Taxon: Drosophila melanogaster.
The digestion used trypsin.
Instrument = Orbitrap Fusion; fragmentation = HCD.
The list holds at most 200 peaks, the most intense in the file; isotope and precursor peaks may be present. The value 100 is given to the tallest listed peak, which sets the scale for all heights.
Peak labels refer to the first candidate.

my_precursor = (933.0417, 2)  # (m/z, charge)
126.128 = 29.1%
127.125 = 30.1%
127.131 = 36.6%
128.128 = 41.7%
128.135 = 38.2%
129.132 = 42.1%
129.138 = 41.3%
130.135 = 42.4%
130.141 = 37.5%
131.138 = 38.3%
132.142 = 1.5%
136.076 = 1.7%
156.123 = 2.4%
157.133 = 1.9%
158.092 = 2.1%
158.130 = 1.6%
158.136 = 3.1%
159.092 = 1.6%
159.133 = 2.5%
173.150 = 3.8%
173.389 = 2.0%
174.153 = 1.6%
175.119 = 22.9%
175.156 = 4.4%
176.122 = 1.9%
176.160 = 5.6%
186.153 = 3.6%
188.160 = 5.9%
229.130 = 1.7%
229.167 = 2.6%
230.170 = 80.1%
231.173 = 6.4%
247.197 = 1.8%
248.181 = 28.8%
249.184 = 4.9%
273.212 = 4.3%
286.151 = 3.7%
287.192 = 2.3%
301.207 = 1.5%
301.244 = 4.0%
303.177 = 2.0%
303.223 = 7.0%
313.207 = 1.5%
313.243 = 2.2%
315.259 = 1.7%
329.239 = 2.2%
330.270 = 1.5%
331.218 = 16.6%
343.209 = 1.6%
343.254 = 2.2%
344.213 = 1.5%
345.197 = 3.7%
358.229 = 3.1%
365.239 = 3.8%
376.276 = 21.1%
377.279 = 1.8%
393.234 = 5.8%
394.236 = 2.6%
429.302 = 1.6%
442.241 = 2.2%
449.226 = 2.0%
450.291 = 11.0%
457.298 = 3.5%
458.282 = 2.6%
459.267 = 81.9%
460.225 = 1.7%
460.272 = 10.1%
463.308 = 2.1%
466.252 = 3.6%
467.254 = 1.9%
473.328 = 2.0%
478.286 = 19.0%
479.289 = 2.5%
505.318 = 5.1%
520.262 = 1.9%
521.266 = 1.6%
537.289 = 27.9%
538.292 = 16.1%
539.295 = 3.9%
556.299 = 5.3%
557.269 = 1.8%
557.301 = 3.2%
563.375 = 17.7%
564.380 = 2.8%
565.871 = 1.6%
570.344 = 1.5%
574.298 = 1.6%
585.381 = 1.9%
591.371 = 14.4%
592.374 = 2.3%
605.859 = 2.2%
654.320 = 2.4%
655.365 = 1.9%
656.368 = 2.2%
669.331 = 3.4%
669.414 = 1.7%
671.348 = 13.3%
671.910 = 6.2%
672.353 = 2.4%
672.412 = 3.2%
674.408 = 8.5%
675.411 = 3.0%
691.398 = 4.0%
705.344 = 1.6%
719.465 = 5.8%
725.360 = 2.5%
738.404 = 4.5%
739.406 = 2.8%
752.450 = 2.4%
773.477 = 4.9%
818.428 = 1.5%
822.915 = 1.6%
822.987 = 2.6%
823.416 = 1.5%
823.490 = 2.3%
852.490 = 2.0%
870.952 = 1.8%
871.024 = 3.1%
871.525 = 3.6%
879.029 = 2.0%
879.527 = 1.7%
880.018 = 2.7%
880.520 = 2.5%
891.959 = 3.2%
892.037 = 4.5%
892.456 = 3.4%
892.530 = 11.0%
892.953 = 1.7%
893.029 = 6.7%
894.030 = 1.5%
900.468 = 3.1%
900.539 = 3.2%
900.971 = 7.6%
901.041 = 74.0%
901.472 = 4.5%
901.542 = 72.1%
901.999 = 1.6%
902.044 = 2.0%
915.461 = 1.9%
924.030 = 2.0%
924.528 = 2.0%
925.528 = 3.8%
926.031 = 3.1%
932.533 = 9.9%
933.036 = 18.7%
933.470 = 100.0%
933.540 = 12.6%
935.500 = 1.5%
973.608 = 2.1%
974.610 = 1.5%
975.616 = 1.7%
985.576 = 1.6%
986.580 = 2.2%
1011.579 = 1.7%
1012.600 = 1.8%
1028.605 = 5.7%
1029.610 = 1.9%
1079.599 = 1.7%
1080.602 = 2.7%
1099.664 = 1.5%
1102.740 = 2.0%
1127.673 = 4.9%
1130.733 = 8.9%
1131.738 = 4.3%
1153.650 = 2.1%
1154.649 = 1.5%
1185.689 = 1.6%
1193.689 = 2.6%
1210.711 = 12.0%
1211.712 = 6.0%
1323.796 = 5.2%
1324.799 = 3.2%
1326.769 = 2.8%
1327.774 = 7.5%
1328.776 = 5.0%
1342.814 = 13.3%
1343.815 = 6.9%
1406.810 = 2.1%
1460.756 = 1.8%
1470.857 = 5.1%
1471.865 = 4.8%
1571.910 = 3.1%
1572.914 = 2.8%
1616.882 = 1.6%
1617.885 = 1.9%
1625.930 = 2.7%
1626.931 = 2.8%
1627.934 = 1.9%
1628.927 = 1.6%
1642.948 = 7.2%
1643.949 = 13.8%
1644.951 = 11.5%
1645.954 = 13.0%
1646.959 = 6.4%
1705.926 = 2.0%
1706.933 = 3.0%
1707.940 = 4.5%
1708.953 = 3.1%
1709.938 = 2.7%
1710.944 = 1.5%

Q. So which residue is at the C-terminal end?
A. Arginine, R.

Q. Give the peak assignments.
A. 126.128 [tag reporter]; 127.125 [tag reporter]; 127.131 [tag reporter]; 128.128 [tag reporter]; 128.135 [tag reporter]; 129.132 [tag reporter]; 129.138 [tag reporter]; 130.135 [tag reporter]; 130.141 [tag reporter]; 131.138 [tag reporter]; 132.142 [tag reporter isotope]; 158.092 [y1-NH3]; 175.119 [y1]; 176.122 [y1 isotope]; 230.170 [cleaved tag]; 231.173 [cleaved tag isotope]; 286.151 [y2-NH3]; 303.177 [y2]; 303.223 [a1]; 331.218 [b1]; 442.241 [y4-NH3]; 450.291 [a2]; 459.267 [y4]; 460.272 [y4 isotope]; 478.286 [b2]; 479.289 [b2 isotope]; 557.269 [y5-NH3]; 563.375 [a3]; 564.380 [a3 isotope]; 570.344 [internal-K(+229.16)PD]; 574.298 [y5]; 591.371 [b3]; 592.374 [b3 isotope]; 654.320 [y6-NH3]; 669.414 [internal-VK(+229.16)PD]; 671.348 [y6]; 672.353 [y6 isotope]; 674.408 [b4-CH4SO]; 675.411 [b4-CH4SO isotope]; 738.404 [b4]; 739.406 [b4 isotope]; 773.477 [b5-CH4SO]; 901.041 [precursor-CH4SO²⁺]; 901.542 [precursor-CH4SO²⁺ isotope]; 902.044 [precursor-CH4SO²⁺ 2nd isotope]; 924.030 [precursor-H2O²⁺]; 924.528 [precursor-H2O²⁺ isotope]; 933.036 [precursor²⁺]; 933.540 [precursor²⁺ isotope]; 1011.579 [y7-NH3]; 1028.605 [y7]; 1029.610 [y7 isotope]; 1127.673 [y8]; 1130.733 [b6-CH4SO]; 1131.738 [b6-CH4SO isotope]; 1210.711 [y9-CH4SO]; 1211.712 [y9-CH4SO isotope]; 1323.796 [y10-CH4SO]; 1324.799 [y10-CH4SO isotope]; 1342.814 [b8-CH4SO]; 1343.815 [b8-CH4SO isotope]; 1406.810 [b8]; 1470.857 [y11-CH4SO]; 1471.865 [y11-CH4SO isotope]

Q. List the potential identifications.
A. (+229.16)-TFIM(+15.99)VK(+229.16)PDGVQR
Certainty: secure

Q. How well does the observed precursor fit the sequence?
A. Calculated m/z 933.0396 implies an error of +2.3 ppm.

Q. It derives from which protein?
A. Nucleoside diphosphate kinase (awd, P08879), residues 8 to 19.